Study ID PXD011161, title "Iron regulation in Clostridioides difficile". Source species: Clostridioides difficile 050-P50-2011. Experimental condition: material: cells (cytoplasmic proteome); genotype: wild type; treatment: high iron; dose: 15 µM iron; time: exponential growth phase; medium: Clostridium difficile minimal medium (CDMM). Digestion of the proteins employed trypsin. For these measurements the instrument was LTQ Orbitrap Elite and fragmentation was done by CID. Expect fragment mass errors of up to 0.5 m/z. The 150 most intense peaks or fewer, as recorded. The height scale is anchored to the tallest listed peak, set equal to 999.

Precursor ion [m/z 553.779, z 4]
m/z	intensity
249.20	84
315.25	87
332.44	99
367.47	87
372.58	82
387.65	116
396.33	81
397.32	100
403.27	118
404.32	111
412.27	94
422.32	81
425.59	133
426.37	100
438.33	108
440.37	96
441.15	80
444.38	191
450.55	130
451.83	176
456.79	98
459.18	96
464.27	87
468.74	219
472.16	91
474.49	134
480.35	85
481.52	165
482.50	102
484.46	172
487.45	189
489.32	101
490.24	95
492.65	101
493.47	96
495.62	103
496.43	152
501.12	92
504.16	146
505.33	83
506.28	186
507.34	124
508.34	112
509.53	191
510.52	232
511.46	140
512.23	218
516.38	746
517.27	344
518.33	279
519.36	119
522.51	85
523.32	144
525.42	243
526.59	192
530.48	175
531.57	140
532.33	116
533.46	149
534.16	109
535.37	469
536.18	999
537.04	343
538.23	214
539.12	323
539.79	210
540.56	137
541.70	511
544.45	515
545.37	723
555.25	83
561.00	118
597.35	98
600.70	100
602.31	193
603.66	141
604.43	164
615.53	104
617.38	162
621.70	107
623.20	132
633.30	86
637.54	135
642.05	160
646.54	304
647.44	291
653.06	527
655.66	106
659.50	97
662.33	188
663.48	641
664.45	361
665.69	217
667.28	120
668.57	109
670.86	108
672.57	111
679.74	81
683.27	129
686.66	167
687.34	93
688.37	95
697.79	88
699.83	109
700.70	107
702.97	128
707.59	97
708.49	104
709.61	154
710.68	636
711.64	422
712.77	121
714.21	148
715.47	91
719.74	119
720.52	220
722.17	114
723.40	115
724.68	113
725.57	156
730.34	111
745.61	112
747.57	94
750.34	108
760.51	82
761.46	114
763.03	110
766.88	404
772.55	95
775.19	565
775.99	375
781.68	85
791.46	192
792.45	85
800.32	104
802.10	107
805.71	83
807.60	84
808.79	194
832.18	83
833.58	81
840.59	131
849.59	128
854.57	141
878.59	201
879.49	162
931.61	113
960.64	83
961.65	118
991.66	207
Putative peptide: KDGNHGLAGKGGSGGAGGAGGFGGIR
Conf.: 90%
Theoretical neutral mass: 2211.0893 Da; Matched intensity: 10%; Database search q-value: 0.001; Source protein: Uncharacterized protein (BN1095_810002, A0A069A393); Protein positions: 657-682; Protein's organism: Clostridioides difficile; Precursor neutral mass: 2211.087 Da; Stretches of unproven order: K1-A8, G9-G12, S13-G17, G18-A19, G20-R26
Ion assignments: 535.37 y20+++ or b5-NH3, 561.00 y14++, 663.48 y7, 664.45 y7 isotope, 710.68 y18++, 791.46 y9, 792.45 y9 isotope